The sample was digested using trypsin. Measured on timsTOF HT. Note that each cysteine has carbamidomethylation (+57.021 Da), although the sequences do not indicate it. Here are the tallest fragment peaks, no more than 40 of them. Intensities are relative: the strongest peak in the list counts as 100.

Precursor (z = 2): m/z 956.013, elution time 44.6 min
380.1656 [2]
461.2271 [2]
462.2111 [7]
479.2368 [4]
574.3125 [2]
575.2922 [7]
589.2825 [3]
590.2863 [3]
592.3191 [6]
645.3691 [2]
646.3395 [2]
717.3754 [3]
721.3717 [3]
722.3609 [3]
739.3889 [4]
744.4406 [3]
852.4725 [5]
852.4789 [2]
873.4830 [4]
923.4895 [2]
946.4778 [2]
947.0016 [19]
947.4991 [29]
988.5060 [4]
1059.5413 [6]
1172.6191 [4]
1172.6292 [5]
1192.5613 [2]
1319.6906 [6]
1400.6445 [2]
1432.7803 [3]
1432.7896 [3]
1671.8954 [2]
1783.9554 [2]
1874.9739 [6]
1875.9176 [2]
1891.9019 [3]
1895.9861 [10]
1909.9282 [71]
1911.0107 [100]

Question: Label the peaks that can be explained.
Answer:
1911.01	p
947.50	p-NH3(2+)
947.00	p-H2O(2+)
575.29	b5-NH3
462.21	b4-NH3
1319.69	y12
1059.54	y10
592.32	b5
1172.63	y11
852.47	b7
873.48	y8
739.39	b6
988.51	y9
479.24	b4
721.37	b6-H2O
722.36	b6-NH3
1432.78	y13
744.44	y7
461.23	b4-H2O
380.17	b3
645.37	y6
574.31	b5-H2O

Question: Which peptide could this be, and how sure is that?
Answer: QHNVLFIADEVQTGIAR (almost certain)

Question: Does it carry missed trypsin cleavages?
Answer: Zero.

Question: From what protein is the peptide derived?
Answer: ornithine aminotransferase (rocD, A0A3M7TM28), residues 227 to 243.